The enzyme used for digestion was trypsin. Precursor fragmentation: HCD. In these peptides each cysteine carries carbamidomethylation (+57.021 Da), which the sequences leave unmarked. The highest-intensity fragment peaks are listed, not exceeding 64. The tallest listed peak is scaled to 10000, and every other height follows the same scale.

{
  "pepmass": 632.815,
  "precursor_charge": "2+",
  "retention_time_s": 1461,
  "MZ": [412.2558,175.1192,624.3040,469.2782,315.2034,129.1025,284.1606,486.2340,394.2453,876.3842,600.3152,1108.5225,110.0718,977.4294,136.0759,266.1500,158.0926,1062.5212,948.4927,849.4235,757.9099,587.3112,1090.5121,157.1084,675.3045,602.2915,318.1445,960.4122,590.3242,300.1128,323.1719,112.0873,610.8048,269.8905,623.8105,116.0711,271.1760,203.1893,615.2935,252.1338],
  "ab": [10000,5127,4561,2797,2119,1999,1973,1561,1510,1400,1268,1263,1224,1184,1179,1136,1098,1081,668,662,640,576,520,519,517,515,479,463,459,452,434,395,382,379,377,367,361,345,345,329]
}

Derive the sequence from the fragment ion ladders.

A precursor at m/z 632.815 with charge 2+ means a neutral mass of 1263.615 Da.

y ladder from the C-terminus, baseline water + proton = 19.018:
y1 175.1192: +156.1014 = R
y ion 590.3242: +415.2050 = a gap, left open
y ion 849.4235: +259.0993 = tentatively C(+57.02) + V, or M + Q, order unknown
y ion 948.4927: +99.0692 = V
y ion 1108.5225: +160.0298 = C(+57.02)
What remains between the final y ion and the whole peptide (MH+)? 156.10 = R

b fragments, read from the N-terminus, starting with one proton (1.007):
b ion 675.3045: +674.2972 = a gap, left open
b ion 876.3842: +201.0797 = tentatively N + S, order unknown
b ion 977.4294: +101.0452 = T
b ion 1090.5121: +113.0827 = L/I
From the last b ion up to MH+ less water: 156.10 = R

These steps get as far as RCV[259.0993 Da][201.0797 Da]TLR, leaving the gaps open. L is written for L/I.

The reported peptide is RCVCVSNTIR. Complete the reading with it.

259.0993: C[Carbamidomethyl]V, 259.099 by calculation
201.0797: SN, 201.075 by calculation
Its calculated mass is 1263.618 Da, and the precursor gives 1263.615.

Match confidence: near certain, 99%
Fragment annotation: 175.1192 -> y1; 590.3242 -> y5; 849.4235 -> y7; 948.4927 -> y8; 1108.5225 -> y9; 675.3045 -> b5; 876.3842 -> b7; 977.4294 -> b8; 1090.5121 -> b9; 157.1084 -> y1-H2O; 158.0926 -> y1-NH3; 271.1760 -> y2-NH3; 300.1128 -> b2-NH3; 1062.5212 -> a9; 623.8105 -> precursor-H2O²⁺; 624.3040 -> precursor-NH3²⁺; 112.0873 -> immonium R-NH3